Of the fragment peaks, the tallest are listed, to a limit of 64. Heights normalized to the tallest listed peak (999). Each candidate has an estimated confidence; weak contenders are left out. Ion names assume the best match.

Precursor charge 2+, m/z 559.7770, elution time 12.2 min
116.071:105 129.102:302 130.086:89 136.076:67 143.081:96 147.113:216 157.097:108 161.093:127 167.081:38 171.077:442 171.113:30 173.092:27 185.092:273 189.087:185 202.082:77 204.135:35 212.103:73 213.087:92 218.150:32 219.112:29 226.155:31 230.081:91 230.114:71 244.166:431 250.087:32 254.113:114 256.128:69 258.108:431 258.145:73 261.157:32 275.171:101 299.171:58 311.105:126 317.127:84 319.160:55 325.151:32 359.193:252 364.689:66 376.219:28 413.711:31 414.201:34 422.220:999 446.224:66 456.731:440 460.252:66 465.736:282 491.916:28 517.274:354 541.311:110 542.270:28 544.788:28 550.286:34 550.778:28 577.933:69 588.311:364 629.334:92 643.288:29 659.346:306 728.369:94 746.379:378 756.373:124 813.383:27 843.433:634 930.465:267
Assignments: 147.113 y1 | 275.171 y2 | 460.252 y4 | 517.274 y5 | 588.311 y6 | 659.346 y7 | 746.379 y8 | 843.433 y9 | 422.220 y9++ | 930.465 y10 | 465.736 y10++ | 189.087 b2 | 129.102 y1-H2O | 130.086 y1-NH3 | 258.145 y2-NH3 | 728.369 y8-H2O | 364.689 y8-H2O++ | 413.711 y9-NH3++ | 456.731 y10-H2O++ | 171.077 b2-H2O | 258.108 b3-H2O | 161.093 a2 | 143.081 internal AA | 157.097 internal SP-CO | 167.081 internal SP-H2O | 185.092 internal SP | 212.103 internal SAA-H2O | 230.114 internal SAA | 256.128 internal PSA
Putative peptide: STSPSAAGGQQK
How sure: high
Molecular formula: C44H75N15O19
Theoretical neutral mass: 1117.5364 Da
Precursor mass error: +2.8 ppm
Explained intensity: 73%
Cleavages seen: 9 of 11
Species: Homo sapiens
Observed mass: 1117.539 Da

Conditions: Sample: Homo sapiens. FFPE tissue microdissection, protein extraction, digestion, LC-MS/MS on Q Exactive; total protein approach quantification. The sample: material: colorectal tissue, microdissected cells (FFPE); clinical group: cancer. The digest was prepared with trypsin. Peptides were fragmented with HCD.